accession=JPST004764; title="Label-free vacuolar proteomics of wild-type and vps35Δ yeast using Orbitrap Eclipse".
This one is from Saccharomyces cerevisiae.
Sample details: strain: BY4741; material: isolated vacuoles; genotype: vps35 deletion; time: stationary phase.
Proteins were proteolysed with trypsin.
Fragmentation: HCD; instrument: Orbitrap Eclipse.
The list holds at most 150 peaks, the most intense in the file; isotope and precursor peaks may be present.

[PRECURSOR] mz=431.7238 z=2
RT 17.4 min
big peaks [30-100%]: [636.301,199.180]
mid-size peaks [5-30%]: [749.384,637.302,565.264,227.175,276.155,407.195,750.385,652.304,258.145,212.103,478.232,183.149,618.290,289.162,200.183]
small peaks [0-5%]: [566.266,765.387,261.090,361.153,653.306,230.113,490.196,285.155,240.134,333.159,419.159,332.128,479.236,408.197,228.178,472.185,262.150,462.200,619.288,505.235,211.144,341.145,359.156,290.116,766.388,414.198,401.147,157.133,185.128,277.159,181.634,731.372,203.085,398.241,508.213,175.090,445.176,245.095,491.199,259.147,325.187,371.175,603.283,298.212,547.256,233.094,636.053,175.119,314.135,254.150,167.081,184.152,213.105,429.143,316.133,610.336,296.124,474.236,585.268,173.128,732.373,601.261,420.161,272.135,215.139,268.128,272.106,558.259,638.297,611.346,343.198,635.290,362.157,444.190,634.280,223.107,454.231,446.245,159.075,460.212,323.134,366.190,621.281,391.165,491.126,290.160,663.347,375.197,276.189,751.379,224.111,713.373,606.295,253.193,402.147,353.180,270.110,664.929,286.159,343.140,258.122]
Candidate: PIFTDNR
Reliability: likely, 70%
Fragment ions: 175.12 = y1, 183.15 = a2, 184.15 = a2+i, 211.14 = b2, 272.14 = y2-NH3, 289.16 = y2, 505.24 = y4, 652.30 = y5, 653.31 = y5+i, 765.39 = y6, 766.39 = y6+i